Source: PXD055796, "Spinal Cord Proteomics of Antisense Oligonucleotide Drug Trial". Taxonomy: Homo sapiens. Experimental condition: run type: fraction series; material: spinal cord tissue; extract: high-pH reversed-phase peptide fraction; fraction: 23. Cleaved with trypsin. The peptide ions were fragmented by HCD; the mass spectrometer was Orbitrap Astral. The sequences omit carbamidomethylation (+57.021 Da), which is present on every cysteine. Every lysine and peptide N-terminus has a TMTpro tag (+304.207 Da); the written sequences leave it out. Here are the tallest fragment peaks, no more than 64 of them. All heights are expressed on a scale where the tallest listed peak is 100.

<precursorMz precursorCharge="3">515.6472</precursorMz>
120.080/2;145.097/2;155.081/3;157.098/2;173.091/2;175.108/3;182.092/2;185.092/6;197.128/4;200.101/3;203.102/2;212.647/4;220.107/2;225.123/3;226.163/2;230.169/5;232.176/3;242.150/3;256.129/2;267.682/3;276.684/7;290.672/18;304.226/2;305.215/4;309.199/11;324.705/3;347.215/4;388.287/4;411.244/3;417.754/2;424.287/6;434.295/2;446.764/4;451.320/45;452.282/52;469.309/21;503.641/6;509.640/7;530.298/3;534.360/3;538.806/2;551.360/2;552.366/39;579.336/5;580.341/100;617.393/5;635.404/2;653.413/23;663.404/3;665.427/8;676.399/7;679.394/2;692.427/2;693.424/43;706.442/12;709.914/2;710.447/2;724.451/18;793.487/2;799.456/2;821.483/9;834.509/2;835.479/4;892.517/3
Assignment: FQLQATTK (confidence 99%)
Modifications: only the fixed ones
Molecular formula: C58[13C]14H119N13[15N]4O19
Monoisotopic mass: 1543.9219 Da
Precursor mass error: -1.4 ppm
Share of listed intensity explained: 76%
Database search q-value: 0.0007
From protein: Neural cell adhesion molecule L1 (L1CAM, P32004)
Protein positions: 991-998
Residues whose order the peaks leave open: none
Fragment assignments: b2 = 580.341, b1 = 452.282, y1 = 451.320, b3 = 693.424, y2 = 552.366, y3 = 653.413, y4 = 724.451, y4-H2O = 706.442, b4 = 821.483, a3 = 665.427, y2^2 = 276.684, parent-H2O^3 = 509.640, b3-NH3 = 676.399, internal-TT-H2O = 185.092, a1 = 424.287, y5-NH3 = 835.479, tag ion = 305.215, internal-QA = 200.101, internal-TT-CO = 175.108, internal-QL = 242.150, y2-H2O^2 = 267.682, b5 = 892.517, internal-AT-H2O = 155.081, y2-H2O = 534.360, y1-NH3 = 434.295, internal-TT = 203.102, y5-H2O^2 = 417.754, a4 = 793.487, internal-AT = 173.091, internal-AT-CO = 145.097, Imm-F = 120.080, y1^2 = 226.163, y3-H2O = 635.404